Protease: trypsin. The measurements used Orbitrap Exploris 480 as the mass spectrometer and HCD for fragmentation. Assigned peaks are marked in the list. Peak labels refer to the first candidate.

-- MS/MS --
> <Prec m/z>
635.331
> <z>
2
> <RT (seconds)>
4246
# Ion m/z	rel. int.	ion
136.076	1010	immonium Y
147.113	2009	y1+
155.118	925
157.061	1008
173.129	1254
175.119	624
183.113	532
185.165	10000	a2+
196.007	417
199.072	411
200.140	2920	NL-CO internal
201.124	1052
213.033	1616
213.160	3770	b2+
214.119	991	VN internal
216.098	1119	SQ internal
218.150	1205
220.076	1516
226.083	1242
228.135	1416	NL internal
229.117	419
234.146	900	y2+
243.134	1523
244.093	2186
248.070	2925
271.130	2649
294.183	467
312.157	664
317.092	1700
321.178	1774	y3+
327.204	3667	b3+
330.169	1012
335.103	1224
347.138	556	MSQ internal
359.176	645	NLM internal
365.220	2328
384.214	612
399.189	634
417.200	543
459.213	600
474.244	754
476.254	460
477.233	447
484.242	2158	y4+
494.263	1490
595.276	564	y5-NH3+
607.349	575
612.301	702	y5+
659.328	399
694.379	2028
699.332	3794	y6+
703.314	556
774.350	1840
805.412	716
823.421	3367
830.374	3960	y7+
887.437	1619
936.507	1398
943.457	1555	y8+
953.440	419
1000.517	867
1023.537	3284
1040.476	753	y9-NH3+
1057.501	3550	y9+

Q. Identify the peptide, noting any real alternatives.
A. LVNLMSQYSSK (prob. 0.99)

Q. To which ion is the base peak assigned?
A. m/z 185.165 is due to a2+, that is, the first 2 residues (LV), charge 1+, minus CO.